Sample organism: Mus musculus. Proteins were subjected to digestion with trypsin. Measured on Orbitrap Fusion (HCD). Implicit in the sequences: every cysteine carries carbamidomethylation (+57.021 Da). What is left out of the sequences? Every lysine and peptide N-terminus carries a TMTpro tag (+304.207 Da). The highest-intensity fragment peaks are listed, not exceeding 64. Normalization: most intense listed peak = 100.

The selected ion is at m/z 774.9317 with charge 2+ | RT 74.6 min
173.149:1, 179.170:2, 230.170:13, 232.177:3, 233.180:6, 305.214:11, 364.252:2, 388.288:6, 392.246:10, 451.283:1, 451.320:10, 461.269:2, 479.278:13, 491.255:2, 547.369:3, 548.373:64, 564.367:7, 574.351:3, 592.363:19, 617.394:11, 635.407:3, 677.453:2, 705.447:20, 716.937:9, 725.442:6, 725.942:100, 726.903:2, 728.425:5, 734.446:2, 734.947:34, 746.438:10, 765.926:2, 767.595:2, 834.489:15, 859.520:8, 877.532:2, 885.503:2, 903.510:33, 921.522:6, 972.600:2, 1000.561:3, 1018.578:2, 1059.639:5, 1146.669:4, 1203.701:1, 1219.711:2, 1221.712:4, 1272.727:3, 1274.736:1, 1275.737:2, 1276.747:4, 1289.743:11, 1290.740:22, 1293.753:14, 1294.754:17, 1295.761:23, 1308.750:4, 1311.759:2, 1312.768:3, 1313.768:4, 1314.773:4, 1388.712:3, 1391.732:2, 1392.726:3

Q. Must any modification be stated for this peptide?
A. Yes, phosphorylation on S6.

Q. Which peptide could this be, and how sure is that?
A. SSILES(+79.97)PK
Chance of being right: 99%

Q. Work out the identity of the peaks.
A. 305.214 -> cleaved tag; 364.252 -> a1+; 392.246 -> b1+; 451.283 -> a2+; 451.320 -> y1+; 461.269 -> b2-H2O+; 479.278 -> b2+; 548.373 -> y2+; 564.367 -> a3+; 574.351 -> b3-H2O+; 592.363 -> b3+; 617.394 -> y3-H3PO4+; 677.453 -> a4+; 705.447 -> b4+; 725.942 -> precursor-H3PO4++; 746.438 -> y4-H3PO4+; 765.926 -> precursor-H2O++; 834.489 -> b5+; 859.520 -> y5-H3PO4+; 903.510 -> b6-H3PO4+; 972.600 -> y6-H3PO4+; 1000.561 -> b7-H3PO4+; 1059.639 -> y7-H3PO4+

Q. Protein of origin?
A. Formin-2 (Fmn2, Q9JL04), residues 624 to 631.

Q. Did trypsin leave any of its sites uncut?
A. No missed sites.

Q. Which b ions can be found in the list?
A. b1, b2, b3, b4 and b5.

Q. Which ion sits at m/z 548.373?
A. The peak at m/z 548.373 comes from y2+, that is, the last 2 residues (PK), charge 1+.